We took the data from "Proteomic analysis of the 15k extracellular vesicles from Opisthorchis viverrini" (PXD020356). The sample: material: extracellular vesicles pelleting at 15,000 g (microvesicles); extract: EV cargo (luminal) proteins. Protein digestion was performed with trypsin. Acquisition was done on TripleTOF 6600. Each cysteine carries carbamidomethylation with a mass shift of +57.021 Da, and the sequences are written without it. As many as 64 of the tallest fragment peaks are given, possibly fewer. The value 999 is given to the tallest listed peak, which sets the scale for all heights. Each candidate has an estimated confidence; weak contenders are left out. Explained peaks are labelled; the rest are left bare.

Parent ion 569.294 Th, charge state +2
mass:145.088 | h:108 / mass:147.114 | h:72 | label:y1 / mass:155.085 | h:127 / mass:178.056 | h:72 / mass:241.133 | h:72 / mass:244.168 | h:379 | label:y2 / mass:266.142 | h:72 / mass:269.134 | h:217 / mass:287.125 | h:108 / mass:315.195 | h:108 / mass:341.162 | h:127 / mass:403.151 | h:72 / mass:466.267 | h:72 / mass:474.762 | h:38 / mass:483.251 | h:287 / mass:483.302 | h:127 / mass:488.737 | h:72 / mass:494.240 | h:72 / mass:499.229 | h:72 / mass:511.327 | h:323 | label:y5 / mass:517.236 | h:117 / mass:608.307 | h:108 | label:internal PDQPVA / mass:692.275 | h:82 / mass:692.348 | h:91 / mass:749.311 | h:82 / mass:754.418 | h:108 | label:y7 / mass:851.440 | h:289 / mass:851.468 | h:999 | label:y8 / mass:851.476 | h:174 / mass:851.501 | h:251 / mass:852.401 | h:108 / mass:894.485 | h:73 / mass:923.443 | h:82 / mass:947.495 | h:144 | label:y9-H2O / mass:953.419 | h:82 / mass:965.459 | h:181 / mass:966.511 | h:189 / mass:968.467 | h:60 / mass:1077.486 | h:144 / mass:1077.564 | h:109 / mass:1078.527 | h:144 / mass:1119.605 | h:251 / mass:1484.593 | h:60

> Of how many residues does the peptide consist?
The peptide has 11 residues.

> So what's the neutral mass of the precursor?
(m/z − 1.00728) × 2 = 1136.573 Da.

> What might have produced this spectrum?
ATNPDQPVAPK (99%)

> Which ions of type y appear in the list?
y1, y2, y5, y7 and y8.

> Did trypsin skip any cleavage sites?
No missed cleavages.

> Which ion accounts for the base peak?
That's y8 at m/z 851.468, in other words the last 8 residues (PDQPVAPK), charge 1+.